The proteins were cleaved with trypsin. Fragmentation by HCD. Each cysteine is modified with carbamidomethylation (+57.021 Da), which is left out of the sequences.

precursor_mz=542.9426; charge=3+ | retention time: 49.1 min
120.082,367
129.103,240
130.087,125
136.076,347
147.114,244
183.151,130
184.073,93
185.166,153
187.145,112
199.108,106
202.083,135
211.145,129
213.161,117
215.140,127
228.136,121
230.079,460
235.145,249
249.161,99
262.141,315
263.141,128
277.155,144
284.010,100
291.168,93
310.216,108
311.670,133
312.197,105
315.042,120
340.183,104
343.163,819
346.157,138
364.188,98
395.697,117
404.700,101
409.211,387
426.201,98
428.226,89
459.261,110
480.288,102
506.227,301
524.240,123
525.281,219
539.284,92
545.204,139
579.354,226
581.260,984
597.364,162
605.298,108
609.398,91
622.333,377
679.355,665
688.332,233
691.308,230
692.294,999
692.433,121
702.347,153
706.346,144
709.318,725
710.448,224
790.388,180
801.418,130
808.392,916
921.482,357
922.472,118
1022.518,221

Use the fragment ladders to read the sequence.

The 3+ precursor at m/z 542.9426 corresponds to a neutral mass of 1625.806 Da.

Start at 19.018 (water plus a proton) and follow the y series from the C-terminus:
y1 147.114: +128.096 = K
y2 262.141: +115.027 = D
y3 409.211: +147.070 = F
y4 524.240: +115.029 = D
y5 581.260: +57.020 = G
y6 709.318: +128.058 = Q
y7 808.392: +99.074 = V
y8 921.482: +113.090 = L/I
y9 1022.518: +101.036 = T
From the final y ion to the full peptide (MH+): 604.30 = an unresolved gap

Take a proton (1.007) as the start and read the b series from the N-terminus:
b2 230.079: +229.072 = possibly D + N
b3 343.163: +113.084 = L/I
b4 506.227: +163.064 = Y
b5 605.298: +99.071 = V
b6 706.346: +101.048 = T

So far the sequence reads <229.072>LYVTLVQGDFDK, with masses in place of the unread parts. L = Leu or Ile.

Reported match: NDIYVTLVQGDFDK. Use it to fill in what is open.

Gap 229.072 -> ND (229.070)
Peptide mass: 1625.794 Da (calculated).

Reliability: confident
Assignments:
mz,ion
147.11,y1
262.14,y2
409.21,y3
524.24,y4
581.26,y5
709.32,y6
808.39,y7
404.70,y7++
921.48,y8
1022.52,y9
230.08,b2
343.16,b3
506.23,b4
605.30,b5
706.35,b6
129.10,y1-H2O
130.09,y1-NH3
691.31,y6-H2O
692.29,y6-NH3
346.16,y6-H2O++
395.70,y7-H2O++
688.33,b6-H2O
801.42,b7-H2O
202.08,a2
185.17,internal-LV-CO
187.15,internal-TL-CO
213.16,internal-LV
215.14,internal-TL
228.14,internal-VQ
235.15,internal-YV-CO
249.16,internal-IY-CO
263.14,internal-YV
277.16,internal-IY
364.19,internal-YVT
120.08,imm F
136.08,imm Y